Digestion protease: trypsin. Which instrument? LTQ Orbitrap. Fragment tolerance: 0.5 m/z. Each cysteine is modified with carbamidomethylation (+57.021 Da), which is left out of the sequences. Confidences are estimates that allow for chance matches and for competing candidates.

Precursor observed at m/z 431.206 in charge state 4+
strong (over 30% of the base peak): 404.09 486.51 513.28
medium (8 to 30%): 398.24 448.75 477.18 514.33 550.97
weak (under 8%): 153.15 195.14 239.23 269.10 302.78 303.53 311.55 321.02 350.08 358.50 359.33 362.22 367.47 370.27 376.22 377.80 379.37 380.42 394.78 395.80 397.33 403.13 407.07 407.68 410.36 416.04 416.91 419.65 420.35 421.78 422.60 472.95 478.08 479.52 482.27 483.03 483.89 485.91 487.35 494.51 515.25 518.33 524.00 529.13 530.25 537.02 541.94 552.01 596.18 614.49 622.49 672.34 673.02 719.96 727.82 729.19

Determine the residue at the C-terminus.
Lysine (K).

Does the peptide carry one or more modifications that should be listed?
Yes. Modification list: a heavy SILAC label on K14.

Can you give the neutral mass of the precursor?
M = (m/z − 1.00728) × 4 = 1720.795 Da.

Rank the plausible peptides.
HMEDTHPDHQDILK[+6.0201] - almost certain

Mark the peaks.
- y4, 494.51
- y5, 622.49
- y8++, 486.51
- y10+++, 404.09
- b2, 269.10
- b3, 398.24
- b4, 513.28
- b9++, 550.97
- b11++, 672.34
- b11+++, 448.75
- y4-NH3 or y8-H2O++, 477.18
- b4 isotope, 514.33

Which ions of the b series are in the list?
b2, b3, b4, b9 and b11.

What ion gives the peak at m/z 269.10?
m/z 269.10 is b2: the first 2 residues (HM), charge 1+.

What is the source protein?
Rho guanine nucleotide exchange factor 6 (Arhgef6, Q8K4I3), residues 392 to 405.

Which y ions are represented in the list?
y4, y5, y8 and y10.